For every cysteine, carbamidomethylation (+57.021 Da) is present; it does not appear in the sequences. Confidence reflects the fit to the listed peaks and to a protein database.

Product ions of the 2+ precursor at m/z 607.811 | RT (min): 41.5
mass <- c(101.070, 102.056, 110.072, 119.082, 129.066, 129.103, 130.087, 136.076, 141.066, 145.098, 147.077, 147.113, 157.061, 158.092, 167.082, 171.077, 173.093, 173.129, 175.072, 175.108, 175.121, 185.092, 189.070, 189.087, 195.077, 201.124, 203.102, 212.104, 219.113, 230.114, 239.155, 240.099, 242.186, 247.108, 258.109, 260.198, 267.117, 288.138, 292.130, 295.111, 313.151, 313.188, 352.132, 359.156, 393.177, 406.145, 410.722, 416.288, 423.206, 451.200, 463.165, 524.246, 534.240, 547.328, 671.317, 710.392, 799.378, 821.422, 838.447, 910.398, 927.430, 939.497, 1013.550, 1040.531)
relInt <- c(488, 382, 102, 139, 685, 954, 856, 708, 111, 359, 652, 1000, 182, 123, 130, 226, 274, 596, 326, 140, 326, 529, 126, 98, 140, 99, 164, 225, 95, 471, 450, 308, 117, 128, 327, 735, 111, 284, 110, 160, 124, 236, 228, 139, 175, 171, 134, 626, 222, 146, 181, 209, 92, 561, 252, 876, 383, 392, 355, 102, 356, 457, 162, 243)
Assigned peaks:
147.11  y1
260.20  y2
416.29  y4
547.33  y5
710.39  y6
838.45  y7
939.50  y8
175.07  b2
129.10  y1-H2O
130.09  y1-NH3
242.19  y2-H2O
821.42  y7-NH3
157.06  b2-H2O
258.11  b3-H2O
359.16  b4-H2O
147.08  a2
171.08  int ST-H2O
175.11  int TT-CO
185.09  int TT-H2O
189.07  int MG
189.09  int ST
203.10  int TT
212.10  int TQ-H2O
230.11  int TQ
267.12  int YM-CO
288.14  int MGV
292.13  int QY
295.11  int YM
352.13  int YMG
393.18  int TQY
451.20  int YMGV
101.07  imm Q
136.08  imm Y
First choice: SSTTQYMGVLK [99%]
Formula: C52H87N13O18S; Monoisotopic mass: 1213.6013 Da; Matched intensity: 64%; Cleavages seen: 8 of 10; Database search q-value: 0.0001; Residues whose order the peaks leave open: G8-V9
Likely co-fragmented peptide: TAIQQFYGER [z=2] - b2 173.09, y1 175.12, y4 524.25, y5 671.32, y6 799.38, y7 927.43

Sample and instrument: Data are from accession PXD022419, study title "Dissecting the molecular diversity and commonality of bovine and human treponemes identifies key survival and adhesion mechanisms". The sample: organism: Treponema sp. T19; material: cell pellet. Proteins were digested with trypsin. Instrument: Q Exactive.